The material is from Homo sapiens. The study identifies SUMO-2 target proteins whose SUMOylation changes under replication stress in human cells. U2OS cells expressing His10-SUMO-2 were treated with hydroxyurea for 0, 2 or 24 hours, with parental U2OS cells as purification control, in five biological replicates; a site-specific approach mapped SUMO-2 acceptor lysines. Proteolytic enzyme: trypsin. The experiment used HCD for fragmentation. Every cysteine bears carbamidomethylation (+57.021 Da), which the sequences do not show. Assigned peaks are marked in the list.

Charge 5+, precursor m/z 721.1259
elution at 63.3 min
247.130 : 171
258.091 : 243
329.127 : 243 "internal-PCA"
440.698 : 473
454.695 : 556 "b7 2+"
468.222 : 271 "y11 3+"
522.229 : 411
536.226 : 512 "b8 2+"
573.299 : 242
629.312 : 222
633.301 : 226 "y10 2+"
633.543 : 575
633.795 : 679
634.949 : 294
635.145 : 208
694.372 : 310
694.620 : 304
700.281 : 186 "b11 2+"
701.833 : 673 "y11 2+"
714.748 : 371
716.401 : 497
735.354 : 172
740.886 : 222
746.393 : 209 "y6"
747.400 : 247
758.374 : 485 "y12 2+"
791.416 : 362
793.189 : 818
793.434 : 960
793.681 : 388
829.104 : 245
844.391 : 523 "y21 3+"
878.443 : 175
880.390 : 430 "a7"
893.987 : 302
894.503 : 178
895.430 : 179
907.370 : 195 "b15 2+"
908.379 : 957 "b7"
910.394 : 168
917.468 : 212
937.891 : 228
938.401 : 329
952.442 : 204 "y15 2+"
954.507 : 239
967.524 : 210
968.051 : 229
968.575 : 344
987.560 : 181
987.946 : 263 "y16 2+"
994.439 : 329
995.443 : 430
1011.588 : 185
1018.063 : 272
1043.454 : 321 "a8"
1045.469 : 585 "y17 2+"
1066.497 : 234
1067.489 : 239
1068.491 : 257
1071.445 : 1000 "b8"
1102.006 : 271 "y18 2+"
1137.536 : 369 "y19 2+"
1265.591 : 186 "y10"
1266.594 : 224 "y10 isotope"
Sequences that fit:
- GCSFRYHYPCAIDADCLLHEENFSVRCPK	0.90
PTMs: only the fixed ones; Calculated monoisotopic mass: 3600.5795 Da; Intensity explained: 40%; From protein: Transcription factor 20 (TCF20, Q9UGU0); Position in protein: 1903-1931; Protein's organism: Homo sapiens; Order taken from the database: G1-H7, P9-C10, C16-L17, E20-F23, S24-K29